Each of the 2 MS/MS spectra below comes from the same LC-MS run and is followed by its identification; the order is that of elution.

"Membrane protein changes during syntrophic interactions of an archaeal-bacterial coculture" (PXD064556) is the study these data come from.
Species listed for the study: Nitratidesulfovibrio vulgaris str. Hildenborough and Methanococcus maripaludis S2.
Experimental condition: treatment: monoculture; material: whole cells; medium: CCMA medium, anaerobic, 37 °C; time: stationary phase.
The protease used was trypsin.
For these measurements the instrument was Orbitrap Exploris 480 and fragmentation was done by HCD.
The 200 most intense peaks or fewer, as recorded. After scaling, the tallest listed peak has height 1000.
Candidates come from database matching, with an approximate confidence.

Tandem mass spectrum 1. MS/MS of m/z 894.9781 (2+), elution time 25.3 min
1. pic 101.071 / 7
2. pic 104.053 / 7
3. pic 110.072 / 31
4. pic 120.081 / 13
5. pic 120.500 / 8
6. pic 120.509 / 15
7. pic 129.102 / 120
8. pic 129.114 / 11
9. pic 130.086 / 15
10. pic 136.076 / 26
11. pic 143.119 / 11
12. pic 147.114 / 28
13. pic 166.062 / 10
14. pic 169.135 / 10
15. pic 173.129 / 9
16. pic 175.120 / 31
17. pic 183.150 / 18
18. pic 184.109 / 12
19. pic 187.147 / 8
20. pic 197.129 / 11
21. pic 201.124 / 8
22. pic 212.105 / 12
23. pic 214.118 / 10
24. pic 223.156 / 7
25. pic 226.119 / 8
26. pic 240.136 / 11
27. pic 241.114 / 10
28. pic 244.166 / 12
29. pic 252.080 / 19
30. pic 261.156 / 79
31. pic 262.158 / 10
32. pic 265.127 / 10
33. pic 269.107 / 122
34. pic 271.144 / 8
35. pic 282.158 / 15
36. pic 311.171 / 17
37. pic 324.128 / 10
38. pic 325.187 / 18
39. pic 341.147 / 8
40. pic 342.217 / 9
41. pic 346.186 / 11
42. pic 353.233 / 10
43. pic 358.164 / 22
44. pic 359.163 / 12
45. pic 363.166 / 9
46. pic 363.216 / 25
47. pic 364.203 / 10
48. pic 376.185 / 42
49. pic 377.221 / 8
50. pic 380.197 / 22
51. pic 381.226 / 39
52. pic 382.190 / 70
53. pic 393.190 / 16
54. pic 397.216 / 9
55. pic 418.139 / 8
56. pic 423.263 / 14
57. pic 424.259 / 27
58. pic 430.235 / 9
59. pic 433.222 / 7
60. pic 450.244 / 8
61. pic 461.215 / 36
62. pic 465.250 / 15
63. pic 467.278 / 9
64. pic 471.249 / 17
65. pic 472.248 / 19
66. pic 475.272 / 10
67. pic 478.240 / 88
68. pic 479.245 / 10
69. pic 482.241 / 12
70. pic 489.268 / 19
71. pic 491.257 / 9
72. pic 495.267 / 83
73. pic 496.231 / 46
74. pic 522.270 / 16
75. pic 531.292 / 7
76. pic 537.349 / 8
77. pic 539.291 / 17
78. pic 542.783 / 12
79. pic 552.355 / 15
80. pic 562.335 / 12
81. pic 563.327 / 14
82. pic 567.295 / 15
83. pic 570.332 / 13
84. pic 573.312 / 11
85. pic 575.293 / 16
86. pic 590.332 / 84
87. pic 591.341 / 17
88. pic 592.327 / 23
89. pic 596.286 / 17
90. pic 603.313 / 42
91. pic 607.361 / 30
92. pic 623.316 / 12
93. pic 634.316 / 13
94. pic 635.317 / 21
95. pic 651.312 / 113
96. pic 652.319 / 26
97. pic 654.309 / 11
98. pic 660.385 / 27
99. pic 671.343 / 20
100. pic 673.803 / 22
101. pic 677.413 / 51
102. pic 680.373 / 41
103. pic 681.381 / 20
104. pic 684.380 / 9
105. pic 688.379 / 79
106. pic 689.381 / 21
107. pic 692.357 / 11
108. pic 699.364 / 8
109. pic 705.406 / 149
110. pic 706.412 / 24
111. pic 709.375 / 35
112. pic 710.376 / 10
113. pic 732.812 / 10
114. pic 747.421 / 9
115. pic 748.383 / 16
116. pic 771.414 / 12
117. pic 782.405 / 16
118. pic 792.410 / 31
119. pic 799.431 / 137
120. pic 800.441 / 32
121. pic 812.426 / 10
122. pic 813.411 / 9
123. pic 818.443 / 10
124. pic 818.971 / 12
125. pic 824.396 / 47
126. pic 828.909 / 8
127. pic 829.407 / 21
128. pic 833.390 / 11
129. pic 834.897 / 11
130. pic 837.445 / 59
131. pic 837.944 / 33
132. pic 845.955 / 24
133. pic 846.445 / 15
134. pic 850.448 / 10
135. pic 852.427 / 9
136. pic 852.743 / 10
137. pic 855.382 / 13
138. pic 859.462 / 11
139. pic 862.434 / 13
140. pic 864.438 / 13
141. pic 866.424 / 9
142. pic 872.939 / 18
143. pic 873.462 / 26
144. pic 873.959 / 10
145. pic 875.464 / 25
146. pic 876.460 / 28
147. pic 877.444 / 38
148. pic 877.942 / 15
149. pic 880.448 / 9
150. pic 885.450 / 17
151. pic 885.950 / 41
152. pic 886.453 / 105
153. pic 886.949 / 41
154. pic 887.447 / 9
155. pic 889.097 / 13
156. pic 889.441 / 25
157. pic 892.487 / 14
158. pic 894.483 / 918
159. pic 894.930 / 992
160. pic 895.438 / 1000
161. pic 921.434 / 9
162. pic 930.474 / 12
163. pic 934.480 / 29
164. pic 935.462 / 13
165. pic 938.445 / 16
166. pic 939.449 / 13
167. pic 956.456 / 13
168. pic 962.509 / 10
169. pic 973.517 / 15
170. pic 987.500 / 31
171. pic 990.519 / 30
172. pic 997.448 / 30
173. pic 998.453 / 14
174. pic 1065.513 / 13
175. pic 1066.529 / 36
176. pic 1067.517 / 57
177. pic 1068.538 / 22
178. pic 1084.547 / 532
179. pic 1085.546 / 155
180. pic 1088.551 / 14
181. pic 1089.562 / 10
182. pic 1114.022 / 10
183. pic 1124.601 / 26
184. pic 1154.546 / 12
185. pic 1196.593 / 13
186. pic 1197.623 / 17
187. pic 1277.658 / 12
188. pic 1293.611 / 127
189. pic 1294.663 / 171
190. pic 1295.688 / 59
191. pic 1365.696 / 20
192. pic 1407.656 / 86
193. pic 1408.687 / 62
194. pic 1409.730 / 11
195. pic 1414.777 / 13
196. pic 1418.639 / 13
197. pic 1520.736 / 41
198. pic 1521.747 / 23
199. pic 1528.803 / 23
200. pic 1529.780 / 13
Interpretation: H[Oxidation]KVNPIPGMPVNIDNK
P(correct): 99%
Protein match: peptidylprolyl isomerase (slyD, Q6LZQ2)
Precursor neutral mass: 1787.942 Da
What each peak is:
m/z 104.05: Imm-M
m/z 110.07: Imm-H
m/z 129.10: y1-H2O
m/z 130.09: y1-NH3
m/z 147.11: y1
m/z 169.14: int PV-CO
m/z 184.11: int NP-CO
m/z 197.13: int PV
m/z 212.11: int NP
m/z 214.12: int VN
m/z 261.16: y2
m/z 262.16: y2 isotope
m/z 265.13: b2-NH3
m/z 282.16: b2
m/z 311.17: int VNP
m/z 325.19: int NPI
m/z 342.22: int KVN
m/z 353.23: a3
m/z 359.16: y3-NH3
m/z 363.22: b3-H2O
m/z 364.20: b3-NH3
m/z 376.19: y3
m/z 381.23: b3
m/z 424.26: int VNPI
m/z 471.25: y4-H2O
m/z 472.25: y4-NH3
m/z 478.24: b4-NH3
m/z 479.25: b4-NH3 isotope
m/z 482.24: int PGMPV
m/z 489.27: y4
m/z 495.27: b4
m/z 542.78: y10++
m/z 575.29: b5-NH3
m/z 592.33: b5
m/z 596.29: int PGMPVN
m/z 603.31: y5
m/z 677.41: a6
m/z 684.38: y6-H2O
m/z 688.38: b6-NH3
m/z 689.38: b6-NH3 isotope
m/z 705.41: b6
m/z 706.41: b6 isotope
m/z 782.41: y7-NH3
m/z 799.43: y7
m/z 800.44: y7 isotope
m/z 813.41: b15-NH3++
m/z 818.44: y15++
m/z 886.45: parent-NH3++
m/z 886.95: parent-NH3++ isotope
m/z 887.45: parent-NH3++ 2nd isotope
m/z 930.47: y8
m/z 987.50: y9
m/z 990.52: b9
m/z 1066.53: y10-H2O
m/z 1067.52: y10-NH3
m/z 1084.55: y10
m/z 1085.55: y10 isotope
m/z 1197.62: y11
m/z 1277.66: y12-NH3
m/z 1528.80: b14

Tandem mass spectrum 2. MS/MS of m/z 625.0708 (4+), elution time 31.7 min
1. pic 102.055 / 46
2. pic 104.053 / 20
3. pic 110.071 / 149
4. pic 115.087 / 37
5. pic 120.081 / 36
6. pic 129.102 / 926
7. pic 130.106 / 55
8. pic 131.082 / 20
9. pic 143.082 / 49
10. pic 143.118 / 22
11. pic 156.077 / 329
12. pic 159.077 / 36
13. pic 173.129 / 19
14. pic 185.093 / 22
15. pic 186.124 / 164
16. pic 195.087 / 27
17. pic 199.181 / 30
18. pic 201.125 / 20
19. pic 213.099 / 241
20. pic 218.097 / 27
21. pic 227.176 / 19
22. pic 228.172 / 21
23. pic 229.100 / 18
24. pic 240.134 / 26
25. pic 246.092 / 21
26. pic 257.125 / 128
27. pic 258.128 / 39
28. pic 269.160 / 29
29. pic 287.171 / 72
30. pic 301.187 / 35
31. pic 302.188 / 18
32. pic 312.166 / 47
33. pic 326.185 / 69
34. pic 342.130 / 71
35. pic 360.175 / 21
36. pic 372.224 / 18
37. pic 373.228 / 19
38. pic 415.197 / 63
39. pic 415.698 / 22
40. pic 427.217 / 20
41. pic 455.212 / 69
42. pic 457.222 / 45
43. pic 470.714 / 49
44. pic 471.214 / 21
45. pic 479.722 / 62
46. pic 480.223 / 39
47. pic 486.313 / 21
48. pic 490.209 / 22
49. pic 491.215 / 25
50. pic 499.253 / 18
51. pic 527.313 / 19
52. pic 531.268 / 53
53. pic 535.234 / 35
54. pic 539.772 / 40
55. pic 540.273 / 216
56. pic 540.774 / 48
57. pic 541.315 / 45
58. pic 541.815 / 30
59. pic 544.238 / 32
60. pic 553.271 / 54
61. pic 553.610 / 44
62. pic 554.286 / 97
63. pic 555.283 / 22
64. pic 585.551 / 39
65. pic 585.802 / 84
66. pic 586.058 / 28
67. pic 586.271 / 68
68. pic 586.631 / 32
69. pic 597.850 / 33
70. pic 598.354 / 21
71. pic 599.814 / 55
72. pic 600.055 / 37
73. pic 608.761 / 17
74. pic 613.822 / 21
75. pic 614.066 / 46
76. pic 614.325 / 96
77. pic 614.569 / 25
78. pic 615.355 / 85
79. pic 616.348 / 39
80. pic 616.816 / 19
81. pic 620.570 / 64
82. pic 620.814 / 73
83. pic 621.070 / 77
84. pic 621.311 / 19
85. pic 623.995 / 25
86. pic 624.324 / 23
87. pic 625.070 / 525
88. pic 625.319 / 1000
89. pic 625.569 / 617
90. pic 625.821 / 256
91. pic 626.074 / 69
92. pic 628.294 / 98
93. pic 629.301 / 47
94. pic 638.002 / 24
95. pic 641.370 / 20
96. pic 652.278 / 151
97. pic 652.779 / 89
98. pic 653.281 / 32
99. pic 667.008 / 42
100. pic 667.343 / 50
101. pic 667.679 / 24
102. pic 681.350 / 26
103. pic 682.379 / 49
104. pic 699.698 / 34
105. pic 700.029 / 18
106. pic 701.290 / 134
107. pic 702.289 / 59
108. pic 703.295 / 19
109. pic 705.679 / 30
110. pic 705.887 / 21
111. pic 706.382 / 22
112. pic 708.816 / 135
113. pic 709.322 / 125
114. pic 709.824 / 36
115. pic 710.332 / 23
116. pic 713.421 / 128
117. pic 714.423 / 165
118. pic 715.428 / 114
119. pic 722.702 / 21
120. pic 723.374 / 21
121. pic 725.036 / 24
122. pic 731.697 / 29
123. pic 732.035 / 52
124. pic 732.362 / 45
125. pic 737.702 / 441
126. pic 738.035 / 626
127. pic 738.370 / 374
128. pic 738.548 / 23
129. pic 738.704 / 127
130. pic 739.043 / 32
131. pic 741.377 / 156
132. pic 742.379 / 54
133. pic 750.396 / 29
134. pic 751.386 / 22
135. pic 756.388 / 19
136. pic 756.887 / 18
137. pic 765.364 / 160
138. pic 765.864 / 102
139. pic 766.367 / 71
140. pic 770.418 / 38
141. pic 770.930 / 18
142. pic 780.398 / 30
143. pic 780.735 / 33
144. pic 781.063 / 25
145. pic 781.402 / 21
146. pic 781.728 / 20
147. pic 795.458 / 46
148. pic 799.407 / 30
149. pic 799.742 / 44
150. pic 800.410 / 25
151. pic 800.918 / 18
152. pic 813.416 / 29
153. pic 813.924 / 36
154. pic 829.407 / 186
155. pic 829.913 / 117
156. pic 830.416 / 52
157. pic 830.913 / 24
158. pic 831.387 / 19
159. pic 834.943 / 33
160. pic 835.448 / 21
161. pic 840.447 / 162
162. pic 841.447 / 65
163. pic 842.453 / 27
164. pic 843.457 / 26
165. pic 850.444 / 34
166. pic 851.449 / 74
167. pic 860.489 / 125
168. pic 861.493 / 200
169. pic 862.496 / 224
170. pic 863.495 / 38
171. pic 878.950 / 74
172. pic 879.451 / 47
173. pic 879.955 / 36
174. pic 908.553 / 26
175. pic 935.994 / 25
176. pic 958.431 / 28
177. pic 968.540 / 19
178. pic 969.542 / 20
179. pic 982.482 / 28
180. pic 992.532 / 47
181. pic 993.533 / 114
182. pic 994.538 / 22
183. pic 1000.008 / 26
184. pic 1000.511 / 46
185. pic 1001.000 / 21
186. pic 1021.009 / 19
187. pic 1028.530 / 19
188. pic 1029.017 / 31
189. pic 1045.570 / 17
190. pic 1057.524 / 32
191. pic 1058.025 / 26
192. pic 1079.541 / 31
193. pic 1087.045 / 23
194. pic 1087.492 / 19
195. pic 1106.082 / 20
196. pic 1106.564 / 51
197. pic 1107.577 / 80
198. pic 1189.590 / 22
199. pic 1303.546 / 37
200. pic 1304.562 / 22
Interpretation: TGKPDEIVKILSEEEKDEMIGH
P(correct): 99%
Protein match: Methyl coenzyme M reductase, component A2 (atwA, Q6LZK7)
Precursor neutral mass: 2496.254 Da
What each peak is:
m/z 102.06: Imm-E
m/z 104.05: Imm-M
m/z 110.07: Imm-H
m/z 131.08: a2
m/z 156.08: y1
m/z 159.08: b2
m/z 173.13: int LS-CO
m/z 186.12: int GK
m/z 195.09: y2-H2O
m/z 199.18: int IL-CO
m/z 201.13: int LS
m/z 213.10: y2
m/z 227.18: int IL
m/z 228.17: int VK
m/z 269.16: b3-H2O
m/z 287.17: b3
m/z 326.19: y3
m/z 342.13: int PDE
m/z 415.20: y7++
m/z 415.70: y7++ isotope
m/z 455.21: int PDEI
m/z 457.22: y4
m/z 470.71: y8-H2O++
m/z 471.21: y8-H2O++ isotope
m/z 479.72: y8++
m/z 480.22: y8++ isotope
m/z 499.25: b5
m/z 535.23: y9-H2O++
m/z 541.32: b10++
m/z 541.82: b10++ isotope
m/z 544.24: y9++
m/z 553.27: y14+++
m/z 553.61: y14+++ isotope
m/z 554.29: int PDEIV
m/z 585.55: y20++++
m/z 585.80: y20++++ isotope
m/z 586.06: y20++++ 2nd isotope
m/z 586.27: y5
m/z 597.85: b11++
m/z 598.35: b11++ isotope
m/z 608.76: y10++
m/z 620.57: parent-H2O++++
m/z 620.81: parent-NH3++++
m/z 621.07: parent-NH3++++ isotope
m/z 625.07: parent++++
m/z 625.32: parent++++ isotope
m/z 625.57: parent++++ 2nd isotope
m/z 625.82: parent++++ 3rd isotope
m/z 628.29: b6
m/z 629.30: b6 isotope
m/z 638.00: b17+++
m/z 641.37: b12++
m/z 652.28: y11++
m/z 652.78: y11++ isotope
m/z 653.28: y11++ 2nd isotope
m/z 667.01: y17+++
m/z 667.34: y17+++ isotope
m/z 667.68: y17+++ 2nd isotope
m/z 682.38: int PDEIVK
m/z 701.29: y6
m/z 702.29: y6 isotope
m/z 703.30: y6 2nd isotope
m/z 705.89: b13++
m/z 708.82: y12++
m/z 709.32: y12++ isotope
m/z 709.82: y12++ 2nd isotope
m/z 723.37: b7-H2O
m/z 737.70: y19+++
m/z 738.04: y19+++ isotope
m/z 738.37: y19+++ 2nd isotope
m/z 738.70: y19+++ 3rd isotope
m/z 741.38: b7
m/z 742.38: b7 isotope
m/z 765.36: y13++
m/z 765.86: y13++ isotope
m/z 766.37: y13++ 2nd isotope
m/z 770.42: b14++
m/z 780.40: y20+++
m/z 780.74: y20+++ isotope
m/z 781.06: y20+++ 2nd isotope
m/z 781.40: y20+++ 3rd isotope
m/z 799.41: y21+++
m/z 799.74: y21+++ isotope
m/z 829.41: y14++
m/z 829.91: y14++ isotope
m/z 830.42: y14++ 2nd isotope
m/z 830.91: y14++ 3rd isotope
m/z 834.94: b15++
m/z 835.45: b15++ isotope
m/z 840.45: b8
m/z 841.45: b8 isotope
m/z 842.45: b8 2nd isotope
m/z 843.46: b8 3rd isotope
m/z 878.95: y15++
m/z 879.45: y15++ isotope
m/z 879.96: y15++ 2nd isotope
m/z 958.43: y8
m/z 968.54: b9
m/z 969.54: b9 isotope
m/z 1000.01: y17++
m/z 1000.51: y17++ isotope
m/z 1021.01: b18++
m/z 1057.52: y18++
m/z 1058.03: y18++ isotope
m/z 1189.59: y21-H2O++
m/z 1303.55: y11
Likely interfering peptide: AANMFVELAGPK (2+, m/z 624.33): b2 143.08, b3 257.13, y3 301.19, y4 372.22, y7 713.42, y8 860.49